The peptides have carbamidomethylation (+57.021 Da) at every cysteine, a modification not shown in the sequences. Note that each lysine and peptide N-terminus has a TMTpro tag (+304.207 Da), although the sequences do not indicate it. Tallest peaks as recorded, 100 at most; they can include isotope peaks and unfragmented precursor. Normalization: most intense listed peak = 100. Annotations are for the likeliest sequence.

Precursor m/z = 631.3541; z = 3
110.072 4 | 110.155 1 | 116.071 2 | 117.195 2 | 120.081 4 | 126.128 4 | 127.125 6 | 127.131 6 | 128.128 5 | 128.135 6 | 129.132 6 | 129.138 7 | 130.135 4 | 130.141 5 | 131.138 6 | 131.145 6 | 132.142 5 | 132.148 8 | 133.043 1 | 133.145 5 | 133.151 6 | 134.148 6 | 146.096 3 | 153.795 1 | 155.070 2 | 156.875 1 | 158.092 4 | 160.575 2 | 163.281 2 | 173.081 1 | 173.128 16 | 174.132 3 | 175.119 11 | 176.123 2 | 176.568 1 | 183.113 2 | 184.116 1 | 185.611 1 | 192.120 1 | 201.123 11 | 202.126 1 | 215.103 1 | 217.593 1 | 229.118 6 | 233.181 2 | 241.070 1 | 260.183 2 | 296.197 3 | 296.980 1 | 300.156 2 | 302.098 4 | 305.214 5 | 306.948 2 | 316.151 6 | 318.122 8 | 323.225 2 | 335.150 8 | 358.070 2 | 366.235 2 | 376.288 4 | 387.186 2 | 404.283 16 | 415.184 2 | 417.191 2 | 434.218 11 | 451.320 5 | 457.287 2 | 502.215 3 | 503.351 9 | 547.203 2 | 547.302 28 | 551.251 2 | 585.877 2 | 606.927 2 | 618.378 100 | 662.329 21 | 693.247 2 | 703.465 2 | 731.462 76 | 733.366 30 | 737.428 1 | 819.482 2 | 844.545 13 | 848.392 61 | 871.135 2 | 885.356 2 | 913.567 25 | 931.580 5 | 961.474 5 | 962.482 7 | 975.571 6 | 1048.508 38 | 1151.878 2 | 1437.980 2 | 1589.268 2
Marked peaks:
ion	m/z
y1 +R	175.12
y2 +C	335.15
y3 +V	434.22
y4 +L	547.30
y5 +D	662.33
y6 +A	733.37
y7 +D	848.39
y8 +L	961.47
y9 +S	1048.51
b1 +V	404.28
b2 +V	503.35
b3 +D	618.38
b4 +L	731.46
b5 +L	844.55
b6 +S	931.58
y1-NH3	158.09
y2-NH3	318.12
y3-NH3	417.19
b6-H2O	913.57
a1	376.29
a4	703.47
int LS-CO	173.13
int LS-H2O	183.11
int LS	201.12
int VD	215.10
int DL	229.12
int LDA	300.16
int DAD	302.10
int SLD	316.15
int SLDA	387.19
int LDAD	415.18
imm C(cam)	133.04
whole tag	305.21
tag reporter	126.13
tag reporter	127.13
tag reporter	127.13
tag reporter	128.13
tag reporter	128.14
tag reporter	129.13
tag reporter	129.14
tag reporter	130.14
tag reporter	130.14
tag reporter	131.14
tag reporter	131.15
tag reporter	132.14
tag reporter	132.15
tag reporter	133.15
tag reporter	133.15
tag reporter	134.15
int LS-CO M+1	174.13
y1 M+1	176.12
int LS M+1	202.13
Call: VVDLLSLDADLVCR [secure, 99%]
Precursor error: -0.2 ppm; Explained intensity: 88%; Cleavages seen: 13 of 13; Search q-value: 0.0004; Protein: Adenylosuccinate synthetase (LOC103049689, A0A9F2R9U1); Protein's organism: Python bivittatus; Observed mass: 1891.040 Da

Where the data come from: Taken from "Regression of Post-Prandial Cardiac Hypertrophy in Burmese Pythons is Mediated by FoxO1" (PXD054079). Sample species: Python bivittatus. Digest: trypsin. These spectra were measured on Q Exactive HF-X. These are deconvoluted peaks, so an ion of higher charge, the precursor included, can appear at its 1+ m/z.